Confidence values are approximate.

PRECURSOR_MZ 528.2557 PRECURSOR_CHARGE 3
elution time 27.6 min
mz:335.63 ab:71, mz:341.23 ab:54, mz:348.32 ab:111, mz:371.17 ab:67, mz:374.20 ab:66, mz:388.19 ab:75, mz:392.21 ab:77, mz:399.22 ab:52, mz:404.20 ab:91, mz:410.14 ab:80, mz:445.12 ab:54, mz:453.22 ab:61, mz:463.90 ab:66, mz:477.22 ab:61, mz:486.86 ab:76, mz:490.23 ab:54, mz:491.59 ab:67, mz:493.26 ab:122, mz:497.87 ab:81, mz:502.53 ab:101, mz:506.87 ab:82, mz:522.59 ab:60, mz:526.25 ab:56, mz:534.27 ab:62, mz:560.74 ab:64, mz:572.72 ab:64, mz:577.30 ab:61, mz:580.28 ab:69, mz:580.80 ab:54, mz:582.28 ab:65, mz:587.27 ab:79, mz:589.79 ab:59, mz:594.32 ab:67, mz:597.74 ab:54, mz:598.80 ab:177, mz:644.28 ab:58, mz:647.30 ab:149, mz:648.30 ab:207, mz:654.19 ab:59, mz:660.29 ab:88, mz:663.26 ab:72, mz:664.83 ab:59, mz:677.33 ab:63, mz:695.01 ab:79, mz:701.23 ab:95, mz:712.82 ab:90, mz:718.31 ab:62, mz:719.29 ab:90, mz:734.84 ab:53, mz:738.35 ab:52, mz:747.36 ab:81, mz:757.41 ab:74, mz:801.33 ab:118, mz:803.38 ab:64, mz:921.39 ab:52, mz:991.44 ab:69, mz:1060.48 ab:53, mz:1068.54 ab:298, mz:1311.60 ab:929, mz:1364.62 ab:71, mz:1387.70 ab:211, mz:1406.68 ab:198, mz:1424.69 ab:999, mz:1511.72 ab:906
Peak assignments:
392.21: y4
493.26: y5 +T
534.27: y10++
598.80: y11++ +E
1311.60: y12 +D
1424.69: y13 +L
1511.72: y14 +S
374.20: y4-H2O
589.79: y11-H2O++
647.30: y12-H2O++
1406.68: y13-H2O
747.36: y14-H2O++
371.17: b7-H2O++
587.27: b11-H2O++
522.59: p-NH3+++
Peptide matches:
* ASLDESRETTTASSK 99%
Formula: C62H107N19O29
Mass error: -1.9 ppm
Bond coverage: 7 of 14
Observed mass: 1581.745 Da

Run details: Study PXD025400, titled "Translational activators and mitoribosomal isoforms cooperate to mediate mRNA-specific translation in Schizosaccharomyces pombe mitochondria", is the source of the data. Source species: Schizosaccharomyces pombe 927. Recorded for this sample: material: mitochondria; extract: anti-cMyc immunoprecipitate. Proteins were cut into peptides with trypsin. Acquisition was done on timsTOF Pro.